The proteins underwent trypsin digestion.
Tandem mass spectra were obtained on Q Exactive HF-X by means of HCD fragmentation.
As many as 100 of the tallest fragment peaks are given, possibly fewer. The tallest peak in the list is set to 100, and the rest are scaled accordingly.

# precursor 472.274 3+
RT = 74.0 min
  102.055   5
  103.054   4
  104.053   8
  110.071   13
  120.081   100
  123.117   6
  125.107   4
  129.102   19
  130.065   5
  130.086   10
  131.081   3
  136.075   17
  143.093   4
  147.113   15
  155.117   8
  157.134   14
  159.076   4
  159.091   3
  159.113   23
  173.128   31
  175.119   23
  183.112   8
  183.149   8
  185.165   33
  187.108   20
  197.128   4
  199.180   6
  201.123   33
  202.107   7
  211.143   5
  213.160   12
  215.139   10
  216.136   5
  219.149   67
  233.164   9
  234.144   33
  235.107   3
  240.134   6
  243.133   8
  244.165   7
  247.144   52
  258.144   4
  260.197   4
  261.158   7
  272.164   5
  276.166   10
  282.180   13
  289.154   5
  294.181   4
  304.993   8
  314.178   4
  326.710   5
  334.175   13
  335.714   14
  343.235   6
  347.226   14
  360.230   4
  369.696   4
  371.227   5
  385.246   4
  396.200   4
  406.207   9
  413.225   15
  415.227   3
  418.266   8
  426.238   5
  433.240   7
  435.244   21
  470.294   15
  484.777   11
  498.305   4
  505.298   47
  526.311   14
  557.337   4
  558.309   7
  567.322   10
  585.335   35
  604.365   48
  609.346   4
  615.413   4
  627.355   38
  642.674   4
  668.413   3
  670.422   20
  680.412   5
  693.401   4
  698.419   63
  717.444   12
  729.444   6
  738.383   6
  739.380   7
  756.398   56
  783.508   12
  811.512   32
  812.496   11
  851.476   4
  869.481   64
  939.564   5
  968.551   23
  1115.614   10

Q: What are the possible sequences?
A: LSVFVIETLHTR - 99%

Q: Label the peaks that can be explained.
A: {"y1": 175.12, "y2": 276.17, "y3": 413.23, "y4": 526.31, "y5": 627.36, "y5++": 314.18, "y6": 756.40, "y7": 869.48, "y7++": 435.24, "y8": 968.55, "y8++": 484.78, "y9": 1115.61, "y9++": 558.31, "b2": 201.12, "y3-NH3": 396.20, "y5-H2O": 609.35, "y6-H2O": 738.38, "y6-H2O++": 369.70, "y7-H2O": 851.48, "y7-H2O++": 426.24, "b2-H2O": 183.11, "b3-H2O": 282.18, "a2": 173.13, "int SVF": 334.18, "int FVI": 360.23, "int SVFV": 433.24, "immonium E": 102.06, "immonium H": 110.07, "immonium F": 120.08}

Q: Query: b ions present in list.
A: b2.